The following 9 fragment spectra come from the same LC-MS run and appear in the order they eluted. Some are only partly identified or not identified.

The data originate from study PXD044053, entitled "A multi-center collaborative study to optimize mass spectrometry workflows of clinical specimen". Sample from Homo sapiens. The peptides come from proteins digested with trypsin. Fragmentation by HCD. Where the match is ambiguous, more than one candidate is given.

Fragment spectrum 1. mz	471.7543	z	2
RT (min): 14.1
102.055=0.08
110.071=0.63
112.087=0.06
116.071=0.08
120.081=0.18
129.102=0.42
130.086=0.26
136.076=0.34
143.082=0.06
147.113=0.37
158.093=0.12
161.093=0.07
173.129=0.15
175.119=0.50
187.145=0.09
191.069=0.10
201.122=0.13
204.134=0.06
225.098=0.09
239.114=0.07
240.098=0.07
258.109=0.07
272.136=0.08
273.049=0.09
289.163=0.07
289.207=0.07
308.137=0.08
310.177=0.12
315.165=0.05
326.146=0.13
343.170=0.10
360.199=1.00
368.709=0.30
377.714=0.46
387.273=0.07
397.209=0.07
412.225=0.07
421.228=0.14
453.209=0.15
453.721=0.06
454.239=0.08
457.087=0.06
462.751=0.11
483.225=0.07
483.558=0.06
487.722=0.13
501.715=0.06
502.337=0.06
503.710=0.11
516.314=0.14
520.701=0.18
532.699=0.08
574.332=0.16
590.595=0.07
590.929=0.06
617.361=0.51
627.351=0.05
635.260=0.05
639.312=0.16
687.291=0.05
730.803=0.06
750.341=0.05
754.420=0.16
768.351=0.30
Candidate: TSHTELVR (0.99)
Elemental formula: C39H67N13O14; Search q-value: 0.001
Labelled peaks: immonium E at 102.055; immonium H at 110.071; immonium R-NH3 at 112.087; y1-NH3 at 158.093; a2 at 161.093; y1 at 175.119; b3-H2O at 308.137; b3 at 326.146; y6-H2O^2+ at 368.709; y6^2+ at 377.714; y3 at 387.273; y7-H2O^2+ at 412.225; y7^2+ at 421.228; precursor-H2O^2+ at 462.751; y4 at 516.314; y5 at 617.361; y6 at 754.420

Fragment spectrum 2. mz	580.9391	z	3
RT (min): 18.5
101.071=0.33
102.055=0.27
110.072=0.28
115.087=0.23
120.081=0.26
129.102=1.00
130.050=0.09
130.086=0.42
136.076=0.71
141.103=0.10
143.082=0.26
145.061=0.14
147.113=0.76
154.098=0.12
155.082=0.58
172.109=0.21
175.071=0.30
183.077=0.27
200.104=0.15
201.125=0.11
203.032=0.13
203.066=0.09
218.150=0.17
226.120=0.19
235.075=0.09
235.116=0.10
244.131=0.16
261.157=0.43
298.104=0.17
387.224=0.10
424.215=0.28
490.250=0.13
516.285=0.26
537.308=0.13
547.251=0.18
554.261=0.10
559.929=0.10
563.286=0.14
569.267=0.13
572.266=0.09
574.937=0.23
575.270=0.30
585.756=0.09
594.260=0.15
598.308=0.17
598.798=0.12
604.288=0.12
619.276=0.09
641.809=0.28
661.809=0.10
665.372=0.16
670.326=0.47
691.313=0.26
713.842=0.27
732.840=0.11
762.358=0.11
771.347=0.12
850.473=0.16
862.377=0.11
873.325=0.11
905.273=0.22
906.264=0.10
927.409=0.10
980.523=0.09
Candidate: QADSGSSEEK(cam)QLYNK (0.75)
Labelled peaks: a1 at 101.071; immonium E at 102.055; y1-H2O at 129.102; y1-NH3 at 130.086; immonium Y at 136.076; int SG at 145.061; y1 at 147.113; a2 at 172.109; int SS at 175.071; b2-NH3 at 183.077; b2 at 200.104; int DS at 203.066; y2-NH3 at 244.131; y2 at 261.157; b3-NH3 at 298.104; y3 at 424.215; y4 at 537.308; int EEK(cam)Q at 572.266; precursor-H2O^3+ at 574.937; precursor-NH3^3+ at 575.270; y9^2+ at 598.308; y10^2+ at 641.809; y11-NH3^2+ at 661.809; y5 at 665.372; y11^2+ at 670.326; y12^2+ at 713.842; y13-H2O^2+ at 762.358; y13^2+ at 771.347; y6 at 850.473; b9-H2O at 873.325

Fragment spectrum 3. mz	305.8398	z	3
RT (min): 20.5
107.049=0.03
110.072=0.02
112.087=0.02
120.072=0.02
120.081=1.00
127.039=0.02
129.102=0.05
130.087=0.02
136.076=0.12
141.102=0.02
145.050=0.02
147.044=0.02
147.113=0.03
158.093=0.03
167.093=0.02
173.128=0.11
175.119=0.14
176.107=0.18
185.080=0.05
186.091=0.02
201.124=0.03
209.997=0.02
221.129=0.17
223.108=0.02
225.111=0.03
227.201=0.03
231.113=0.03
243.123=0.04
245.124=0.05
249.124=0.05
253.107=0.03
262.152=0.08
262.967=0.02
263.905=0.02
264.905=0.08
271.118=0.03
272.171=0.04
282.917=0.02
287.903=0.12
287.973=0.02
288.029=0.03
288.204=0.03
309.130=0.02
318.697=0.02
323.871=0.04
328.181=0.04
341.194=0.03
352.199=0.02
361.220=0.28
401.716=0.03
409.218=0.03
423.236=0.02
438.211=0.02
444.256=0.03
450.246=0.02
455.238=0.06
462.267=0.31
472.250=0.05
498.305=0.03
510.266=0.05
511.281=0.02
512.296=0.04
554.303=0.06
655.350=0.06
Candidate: IFTVNH(cam)K (0.75)
Labelled peaks: immonium H at 110.072; immonium F at 120.081; y1-H2O at 129.102; y1-NH3 at 130.087; y1 at 147.113; y5^2+ at 328.181; y2 at 341.194; y6^2+ at 401.716; y3-NH3 at 438.211; y3 at 455.238; y4 at 554.303; y5 at 655.350

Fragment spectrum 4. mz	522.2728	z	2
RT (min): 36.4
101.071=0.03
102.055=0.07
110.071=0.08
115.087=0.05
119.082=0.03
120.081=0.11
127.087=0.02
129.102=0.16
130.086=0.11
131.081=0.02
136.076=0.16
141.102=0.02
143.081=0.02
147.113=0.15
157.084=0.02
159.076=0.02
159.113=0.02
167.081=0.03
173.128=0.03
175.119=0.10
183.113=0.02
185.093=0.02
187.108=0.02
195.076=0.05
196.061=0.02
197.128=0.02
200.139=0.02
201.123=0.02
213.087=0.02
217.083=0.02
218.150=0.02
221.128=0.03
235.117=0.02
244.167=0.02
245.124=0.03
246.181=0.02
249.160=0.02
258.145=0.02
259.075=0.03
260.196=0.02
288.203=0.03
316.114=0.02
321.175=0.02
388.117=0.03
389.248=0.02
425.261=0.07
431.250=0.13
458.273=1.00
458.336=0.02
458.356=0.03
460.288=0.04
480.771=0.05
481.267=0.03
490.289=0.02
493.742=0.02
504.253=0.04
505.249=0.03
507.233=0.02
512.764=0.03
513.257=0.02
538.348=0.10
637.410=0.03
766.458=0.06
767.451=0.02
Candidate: EM(ox)EVLHLR at M+1 (0.99)
Elemental formula: C44H75N13O14S; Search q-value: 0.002
Labelled peaks: a1 at 102.055; immonium H at 110.071; y1 at 175.119; b2-CH4SO at 213.087; b2-H2O at 259.075; y2 at 288.203; b3-H2O at 388.117; y3 at 425.261; precursor-H2O^2+ at 512.764; precursor-NH3^2+ at 513.257; y4 at 538.348; y5 at 637.410; y6 at 766.458

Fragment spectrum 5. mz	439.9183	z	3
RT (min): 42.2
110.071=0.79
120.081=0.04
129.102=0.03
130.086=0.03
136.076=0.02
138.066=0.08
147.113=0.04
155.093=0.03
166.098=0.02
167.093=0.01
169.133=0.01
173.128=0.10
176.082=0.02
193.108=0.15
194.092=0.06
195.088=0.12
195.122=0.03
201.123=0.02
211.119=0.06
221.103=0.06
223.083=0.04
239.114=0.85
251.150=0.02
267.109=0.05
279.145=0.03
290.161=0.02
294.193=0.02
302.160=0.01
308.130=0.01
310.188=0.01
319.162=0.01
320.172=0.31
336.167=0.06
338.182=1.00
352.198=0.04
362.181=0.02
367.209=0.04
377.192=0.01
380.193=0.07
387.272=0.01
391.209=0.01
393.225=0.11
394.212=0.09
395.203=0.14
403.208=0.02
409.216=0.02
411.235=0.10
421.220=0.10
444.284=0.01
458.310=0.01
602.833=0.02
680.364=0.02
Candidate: LPVK(cam)SEYPSIK (0.30)
Labelled peaks: y1-H2O at 129.102; y1-NH3 at 130.086; immonium Y at 136.076; y1 at 147.113; y7-H2O^2+ at 403.208; y4 at 444.284; y10^2+ at 602.833

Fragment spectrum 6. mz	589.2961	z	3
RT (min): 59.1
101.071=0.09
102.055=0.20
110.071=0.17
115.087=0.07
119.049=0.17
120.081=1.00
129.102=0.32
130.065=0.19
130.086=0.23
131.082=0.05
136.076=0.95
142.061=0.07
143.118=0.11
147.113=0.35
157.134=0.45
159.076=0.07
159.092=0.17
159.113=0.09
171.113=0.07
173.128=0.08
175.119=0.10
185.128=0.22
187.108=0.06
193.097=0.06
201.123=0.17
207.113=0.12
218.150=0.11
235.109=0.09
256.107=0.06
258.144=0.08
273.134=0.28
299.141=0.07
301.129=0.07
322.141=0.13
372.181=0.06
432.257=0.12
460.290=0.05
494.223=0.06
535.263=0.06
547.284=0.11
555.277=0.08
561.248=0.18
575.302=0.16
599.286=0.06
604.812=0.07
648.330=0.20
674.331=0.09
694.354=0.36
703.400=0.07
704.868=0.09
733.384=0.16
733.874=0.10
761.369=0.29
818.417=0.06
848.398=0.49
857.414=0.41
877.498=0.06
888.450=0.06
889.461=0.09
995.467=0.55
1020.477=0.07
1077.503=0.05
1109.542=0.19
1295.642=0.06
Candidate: unknown

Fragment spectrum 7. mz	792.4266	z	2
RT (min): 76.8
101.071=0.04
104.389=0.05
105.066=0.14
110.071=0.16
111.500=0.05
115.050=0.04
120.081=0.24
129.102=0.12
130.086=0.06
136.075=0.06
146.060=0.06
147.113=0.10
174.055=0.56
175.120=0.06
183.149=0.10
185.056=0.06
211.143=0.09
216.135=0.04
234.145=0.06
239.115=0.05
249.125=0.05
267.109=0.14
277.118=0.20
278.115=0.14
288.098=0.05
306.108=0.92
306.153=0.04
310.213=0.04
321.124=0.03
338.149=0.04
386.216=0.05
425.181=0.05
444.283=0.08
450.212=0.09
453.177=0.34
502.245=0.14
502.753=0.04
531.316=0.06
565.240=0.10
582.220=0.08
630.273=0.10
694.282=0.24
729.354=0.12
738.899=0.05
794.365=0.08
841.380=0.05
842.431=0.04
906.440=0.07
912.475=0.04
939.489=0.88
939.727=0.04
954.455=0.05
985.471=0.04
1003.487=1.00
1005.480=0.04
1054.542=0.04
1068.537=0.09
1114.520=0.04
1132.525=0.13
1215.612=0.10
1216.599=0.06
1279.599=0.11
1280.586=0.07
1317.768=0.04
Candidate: HEVTGW(diox)VLVSPLSK (0.35)
Labelled peaks: immonium H at 110.071; y1-H2O at 129.102; y1-NH3 at 130.086; y1 at 147.113; y2-H2O at 216.135; y2 at 234.145; a2 at 239.115; b2 at 267.109; y4 at 444.283; y5 at 531.316; b7 at 841.380; b8 at 954.455

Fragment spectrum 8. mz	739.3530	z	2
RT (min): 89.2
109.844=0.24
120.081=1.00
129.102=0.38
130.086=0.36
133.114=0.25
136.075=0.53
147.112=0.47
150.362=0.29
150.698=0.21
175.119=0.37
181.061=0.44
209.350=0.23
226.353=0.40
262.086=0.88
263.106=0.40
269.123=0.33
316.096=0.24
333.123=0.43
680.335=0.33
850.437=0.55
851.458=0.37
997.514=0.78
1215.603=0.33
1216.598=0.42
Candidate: NM(ox)AFFGLTEFQR at M+1 (0.99)
Elemental formula: C67H97N17O19S; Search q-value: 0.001
Labelled peaks: immonium F at 120.081; y1 at 175.119; b2 at 262.086; b3-CH4SO at 269.123; b3-NH3 at 316.096; b3 at 333.123; y5 at 680.335; y7 at 850.437; y8 at 997.514; y10 at 1215.603; y10 iso1 at 1216.598

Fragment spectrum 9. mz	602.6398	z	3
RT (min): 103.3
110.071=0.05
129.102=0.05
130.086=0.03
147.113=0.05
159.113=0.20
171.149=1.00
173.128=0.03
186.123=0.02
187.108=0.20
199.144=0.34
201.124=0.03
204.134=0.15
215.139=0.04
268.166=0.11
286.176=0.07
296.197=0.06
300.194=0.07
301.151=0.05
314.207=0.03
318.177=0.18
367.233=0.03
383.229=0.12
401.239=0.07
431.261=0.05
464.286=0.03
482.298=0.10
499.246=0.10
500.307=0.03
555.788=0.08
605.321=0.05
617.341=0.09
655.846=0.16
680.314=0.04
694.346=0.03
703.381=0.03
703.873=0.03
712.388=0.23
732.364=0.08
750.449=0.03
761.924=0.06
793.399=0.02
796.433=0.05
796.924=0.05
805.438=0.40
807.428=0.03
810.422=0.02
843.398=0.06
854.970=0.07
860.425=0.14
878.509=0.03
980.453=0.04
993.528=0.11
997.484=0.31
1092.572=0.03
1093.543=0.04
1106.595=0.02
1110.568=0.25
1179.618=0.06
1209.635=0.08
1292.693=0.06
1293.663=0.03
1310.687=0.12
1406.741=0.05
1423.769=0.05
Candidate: VTISFMKELMQ(deam)WYK at M+1 (0.30); else VTISFMKELMQWYK at M+2 (0.15)
Deamidation and a 13C precursor both add about 1 Da.
Labelled peaks, taking the likeliest candidate: y1-H2O at 129.102; y1-NH3 at 130.086; y1 at 147.113; a2 at 173.128; b2 at 201.124; b3-H2O at 296.197; b3 at 314.207; b4-H2O at 383.229; b4 at 401.239; y7-H2O at 980.453